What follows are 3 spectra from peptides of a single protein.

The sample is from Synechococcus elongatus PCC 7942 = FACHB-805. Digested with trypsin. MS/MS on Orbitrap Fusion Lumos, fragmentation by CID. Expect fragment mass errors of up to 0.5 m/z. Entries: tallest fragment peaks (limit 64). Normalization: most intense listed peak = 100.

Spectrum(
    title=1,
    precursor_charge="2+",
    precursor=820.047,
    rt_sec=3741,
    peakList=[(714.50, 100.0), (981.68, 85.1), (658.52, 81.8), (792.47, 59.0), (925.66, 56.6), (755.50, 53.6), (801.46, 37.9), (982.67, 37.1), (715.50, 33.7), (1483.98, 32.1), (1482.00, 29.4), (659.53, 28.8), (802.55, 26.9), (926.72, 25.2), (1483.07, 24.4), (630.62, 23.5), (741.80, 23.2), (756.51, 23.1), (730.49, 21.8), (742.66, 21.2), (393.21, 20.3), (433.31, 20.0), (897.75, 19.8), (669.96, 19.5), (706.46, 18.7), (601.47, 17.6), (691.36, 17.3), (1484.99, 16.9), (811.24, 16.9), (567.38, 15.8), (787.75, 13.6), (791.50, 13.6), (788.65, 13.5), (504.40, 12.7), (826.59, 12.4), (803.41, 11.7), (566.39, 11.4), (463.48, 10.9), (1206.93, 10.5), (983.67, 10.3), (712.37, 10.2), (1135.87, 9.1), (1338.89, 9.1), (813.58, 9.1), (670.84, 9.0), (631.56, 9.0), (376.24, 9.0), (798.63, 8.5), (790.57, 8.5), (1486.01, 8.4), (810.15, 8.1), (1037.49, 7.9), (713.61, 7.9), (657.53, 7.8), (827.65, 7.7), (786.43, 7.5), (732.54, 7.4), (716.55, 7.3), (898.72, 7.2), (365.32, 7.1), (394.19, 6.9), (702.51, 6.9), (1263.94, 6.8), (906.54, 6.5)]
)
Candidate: [TMT6plex]-AK[TMT6plex]PAVPLAGK[TMT6plex]
How sure: 0.99
Interpreted peaks: {"y5": 714.50, "y8": 981.68, "b2": 658.52, "b5": 925.66, "b3": 755.50, "y8 M+1": 982.67, "y5 M+1": 715.50, "b2 M+1": 659.53, "b5 M+1": 926.72, "a2": 630.62, "b3 M+1": 756.51, "y2": 433.31, "y9^2+": 669.96, "prec-H2O^2+": 811.24, "y3": 504.40, "b4": 826.59, "b5^2+": 463.48, "b8": 1206.93, "b7": 1135.87, "y9": 1338.89, "y6": 813.58, "y1": 376.24, "a4": 798.63, "b4 M+1": 827.65, "b9": 1263.94}

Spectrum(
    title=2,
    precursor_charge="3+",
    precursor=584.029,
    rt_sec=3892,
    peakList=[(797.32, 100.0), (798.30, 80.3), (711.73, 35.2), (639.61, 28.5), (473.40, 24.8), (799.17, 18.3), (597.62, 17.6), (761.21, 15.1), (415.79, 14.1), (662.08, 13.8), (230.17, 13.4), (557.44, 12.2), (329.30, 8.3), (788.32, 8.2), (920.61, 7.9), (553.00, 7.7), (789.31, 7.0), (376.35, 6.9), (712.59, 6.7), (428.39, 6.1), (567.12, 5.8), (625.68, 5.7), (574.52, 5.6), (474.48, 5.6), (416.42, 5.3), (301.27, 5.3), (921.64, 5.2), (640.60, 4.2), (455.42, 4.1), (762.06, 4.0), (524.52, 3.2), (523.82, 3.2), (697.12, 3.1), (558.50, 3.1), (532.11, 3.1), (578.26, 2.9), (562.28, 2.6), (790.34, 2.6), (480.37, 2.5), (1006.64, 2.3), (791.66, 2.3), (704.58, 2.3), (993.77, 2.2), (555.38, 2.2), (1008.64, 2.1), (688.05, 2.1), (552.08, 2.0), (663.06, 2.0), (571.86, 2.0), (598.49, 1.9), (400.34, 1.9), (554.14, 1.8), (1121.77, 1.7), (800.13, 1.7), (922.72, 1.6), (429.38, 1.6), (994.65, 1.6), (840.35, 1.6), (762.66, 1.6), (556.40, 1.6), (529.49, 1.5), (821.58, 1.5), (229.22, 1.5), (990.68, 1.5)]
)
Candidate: [TMT6plex]-VVEFSEK[TMT6plex]PK[TMT6plex]
How sure: 0.99
Interpreted peaks: {"y8^2+": 711.73, "b7^2+": 639.61, "y2": 473.40, "y6^2+": 597.62, "y3^2+": 415.79, "y7^2+": 662.08, "b3": 557.44, "b1": 329.30, "b6": 920.61, "y1": 376.35, "b2": 428.39, "y2 M+1": 474.48, "a1": 301.27, "b6 M+1": 921.64, "y2-H2O": 455.42, "y5^2+": 523.82, "b3 M+1": 558.50, "y4^2+": 480.37, "b5": 791.66, "b4": 704.58, "b8^2+": 688.05, "b2 M+1": 429.38}

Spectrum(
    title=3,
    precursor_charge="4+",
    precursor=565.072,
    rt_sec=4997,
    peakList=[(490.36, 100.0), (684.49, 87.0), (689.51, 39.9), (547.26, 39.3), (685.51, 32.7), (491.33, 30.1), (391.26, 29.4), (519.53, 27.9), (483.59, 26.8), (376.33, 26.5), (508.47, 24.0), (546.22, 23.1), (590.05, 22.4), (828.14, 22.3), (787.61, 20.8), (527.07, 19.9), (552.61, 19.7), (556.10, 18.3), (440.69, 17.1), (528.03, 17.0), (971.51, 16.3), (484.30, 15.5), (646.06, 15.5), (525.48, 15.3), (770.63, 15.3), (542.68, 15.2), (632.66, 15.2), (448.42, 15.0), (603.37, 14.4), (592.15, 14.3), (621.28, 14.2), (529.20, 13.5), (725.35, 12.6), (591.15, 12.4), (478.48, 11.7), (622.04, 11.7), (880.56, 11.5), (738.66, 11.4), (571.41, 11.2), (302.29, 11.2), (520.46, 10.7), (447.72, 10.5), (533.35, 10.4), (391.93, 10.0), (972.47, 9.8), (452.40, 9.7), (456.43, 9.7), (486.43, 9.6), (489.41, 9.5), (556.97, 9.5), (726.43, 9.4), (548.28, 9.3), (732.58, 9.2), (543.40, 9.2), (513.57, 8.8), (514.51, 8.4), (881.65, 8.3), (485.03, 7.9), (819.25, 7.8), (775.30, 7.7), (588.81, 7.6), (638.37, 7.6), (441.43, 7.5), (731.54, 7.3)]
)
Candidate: [TMT6plex]-LIDIPVSNC[Carbamidomethyl]INADINK[TMT6plex]
How sure: 0.99
Interpreted peaks: {"y2": 490.36, "b4": 684.49, "y10^2+": 689.51, "b4 M+1": 685.51, "y2 M+1": 491.33, "y1": 376.33, "b13^2+": 828.14, "y12^2+": 787.61, "y9^2+": 646.06, "b12^2+": 770.63, "y3": 603.37, "b9^2+": 621.28, "b6": 880.56, "b3": 571.41, "b2": 456.43, "a3": 543.40, "b6 M+1": 881.65, "b13-H2O^2+": 819.25, "y8^2+": 588.81}

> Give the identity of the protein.
Glucose-1-phosphate adenylyltransferase (glgC, Q31QN4).

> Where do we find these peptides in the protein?
AKPAVPLAGK (25-34), LIDIPVSNCINADINK (37-52), VVEFSEKPK (173-181).

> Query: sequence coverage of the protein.
The protein has 430 residues and they cover 35 of them (8%).